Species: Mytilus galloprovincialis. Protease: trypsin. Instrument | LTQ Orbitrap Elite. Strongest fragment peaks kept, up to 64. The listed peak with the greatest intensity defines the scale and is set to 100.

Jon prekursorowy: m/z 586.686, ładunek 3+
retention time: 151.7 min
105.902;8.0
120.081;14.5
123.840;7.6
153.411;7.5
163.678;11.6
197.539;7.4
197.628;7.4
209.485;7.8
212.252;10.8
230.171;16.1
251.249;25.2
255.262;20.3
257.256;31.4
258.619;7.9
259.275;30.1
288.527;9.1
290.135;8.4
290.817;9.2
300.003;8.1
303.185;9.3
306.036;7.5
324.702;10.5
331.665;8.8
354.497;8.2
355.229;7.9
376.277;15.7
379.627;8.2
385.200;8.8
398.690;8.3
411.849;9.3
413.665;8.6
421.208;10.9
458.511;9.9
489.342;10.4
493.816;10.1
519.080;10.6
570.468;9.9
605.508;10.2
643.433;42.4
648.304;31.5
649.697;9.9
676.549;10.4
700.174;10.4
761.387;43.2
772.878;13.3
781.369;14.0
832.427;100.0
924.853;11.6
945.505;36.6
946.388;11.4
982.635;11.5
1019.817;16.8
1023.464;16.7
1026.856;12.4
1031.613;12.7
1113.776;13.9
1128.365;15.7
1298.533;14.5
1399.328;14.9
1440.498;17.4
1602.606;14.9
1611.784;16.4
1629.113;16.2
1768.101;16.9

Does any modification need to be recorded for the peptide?
Affirmative: a TMT 6/10/11-plex tag on the N-terminus and a TMT 6/10/11-plex tag on K13.

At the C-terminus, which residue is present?
Lysine, symbol K.

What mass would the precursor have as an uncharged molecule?
(m/z − 1.00728) × 3 = 1757.036 Da.

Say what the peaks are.
230.171 -> tag ion; 376.277 -> y(1); 643.433 -> y(4); 648.304 -> b(4); 761.387 -> b(5); 832.427 -> b(6); 945.505 -> b(7)

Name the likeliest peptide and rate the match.
  [TMT6plex]-DTSDLAIVAPGLK[TMT6plex] (very strong, 99%)